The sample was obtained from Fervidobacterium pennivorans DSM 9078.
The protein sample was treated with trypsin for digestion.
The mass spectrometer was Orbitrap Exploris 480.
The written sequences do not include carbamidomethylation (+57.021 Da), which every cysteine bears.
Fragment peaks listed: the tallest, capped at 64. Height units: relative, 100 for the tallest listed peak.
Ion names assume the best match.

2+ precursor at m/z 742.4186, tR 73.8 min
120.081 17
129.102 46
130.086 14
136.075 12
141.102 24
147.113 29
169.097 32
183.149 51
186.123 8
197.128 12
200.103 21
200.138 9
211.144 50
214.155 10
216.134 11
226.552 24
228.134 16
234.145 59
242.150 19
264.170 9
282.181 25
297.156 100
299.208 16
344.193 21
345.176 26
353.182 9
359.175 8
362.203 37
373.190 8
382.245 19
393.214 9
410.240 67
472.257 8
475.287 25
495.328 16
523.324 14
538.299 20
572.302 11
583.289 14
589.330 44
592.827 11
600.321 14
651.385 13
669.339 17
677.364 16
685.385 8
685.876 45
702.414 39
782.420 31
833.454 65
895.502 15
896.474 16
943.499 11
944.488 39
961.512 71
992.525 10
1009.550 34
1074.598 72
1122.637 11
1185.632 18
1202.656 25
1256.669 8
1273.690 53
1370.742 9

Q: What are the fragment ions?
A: 147.113 y1 +K, 234.145 y2 +S, 362.203 y3 +Q, 475.287 y4 +I, 589.330 y5 +N, 702.414 y6 +L, 833.454 y7 +M, 961.512 y8 +Q, 1074.598 y9 +L, 1202.656 y10 +Q, 1273.690 y11 +A, 1370.742 y12 +P, 685.876 y12++, 211.144 b2 +LP, 282.181 b3 +A, 410.240 b4 +Q, 523.324 b5 +L, 651.385 b6 +Q, 782.420 b7 +M, 895.502 b8 +L, 1009.550 b9 +N, 1122.637 b10 +I, 129.102 y1-H2O, 130.086 y1-NH3, 216.134 y2-H2O, 344.193 y3-H2O, 345.176 y3-NH3, 572.302 y5-NH3, 685.385 y6-NH3, 943.499 y8-H2O, 944.488 y8-NH3, 472.257 y8-H2O++, 1185.632 y10-NH3, 592.827 y10-H2O++, 1256.669 y11-NH3, 677.364 y12-NH3++, 264.170 b3-H2O, 393.214 b4-NH3, 992.525 b9-NH3, 183.149 a2, 382.245 a4, 495.328 a5, 141.102 internal-PA-CO, 169.097 internal-PA, 200.103 internal-AQ, 200.138 internal-LN-CO, 214.155 internal-QL-CO, 228.134 internal-LN, 242.150 internal-QL, 297.156 internal-PAQ, 359.175 internal-MLN, 373.190 internal-LQM, 538.299 internal-PAQLQ, 669.339 internal-PAQLQM

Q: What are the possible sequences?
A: LPAQLQMLNIQSK
Match confidence: very strong
Other candidates: none

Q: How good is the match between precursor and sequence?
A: The deviation from the calculated m/z of 742.4187 is -0.1 ppm.

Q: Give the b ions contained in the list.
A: b2, b3, b4, b5, b6, b7, b8, b9 and b10.

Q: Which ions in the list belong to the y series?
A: y1, y2, y3, y4, y5, y6, y7, y8, y9, y10, y11 and y12.